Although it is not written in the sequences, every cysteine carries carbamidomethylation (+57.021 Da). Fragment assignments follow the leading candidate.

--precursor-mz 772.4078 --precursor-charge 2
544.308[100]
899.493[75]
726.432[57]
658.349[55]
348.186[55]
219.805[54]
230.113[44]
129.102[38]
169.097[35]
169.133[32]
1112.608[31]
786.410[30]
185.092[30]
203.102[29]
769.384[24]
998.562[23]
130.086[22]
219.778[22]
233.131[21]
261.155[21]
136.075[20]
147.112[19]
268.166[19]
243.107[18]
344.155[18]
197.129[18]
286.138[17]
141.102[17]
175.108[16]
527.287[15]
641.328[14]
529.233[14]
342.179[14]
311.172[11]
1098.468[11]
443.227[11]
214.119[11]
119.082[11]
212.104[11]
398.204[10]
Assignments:
544.308 → y5+
899.493 → y8+
658.349 → y6+
348.186 → y3+
230.113 → internal TQ
129.102 → y1-H2O+
169.133 → internal PV-CO
1112.608 → y10+
786.410 → y7+
185.092 → b2-H2O+
203.102 → b2+
769.384 → y7-NH3+
998.562 → y9+
130.086 → y1-NH3+
261.155 → y2+
147.112 → y1+
243.107 → internal QN
344.155 → internal TQN
197.129 → internal PV
286.138 → b3-H2O+
175.108 → a2+
527.287 → y5-NH3+
641.328 → y6-NH3+
342.179 → internal QNV
311.172 → internal NPV
443.227 → internal TQNV
214.119 → internal NV
212.104 → internal NP
398.204 → internal NPVS
Best match: TTTQNVLQNPVSNK, 99%
PTMs: none; Share of listed intensity explained: 74%; Bond coverage: 10 of 13; Protein match: RNA-binding protein, putative (PF3D7_0927600, Q8I2N3); Protein positions: 281-294; Organism: Plasmodium falciparum; Observed mass: 1542.801 Da

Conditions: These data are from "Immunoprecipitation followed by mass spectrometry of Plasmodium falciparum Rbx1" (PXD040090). The biological source of the sample is Plasmodium falciparum 3D7. Proteins were subjected to digestion with trypsin. MS/MS on Q Exactive HF, fragmentation by HCD.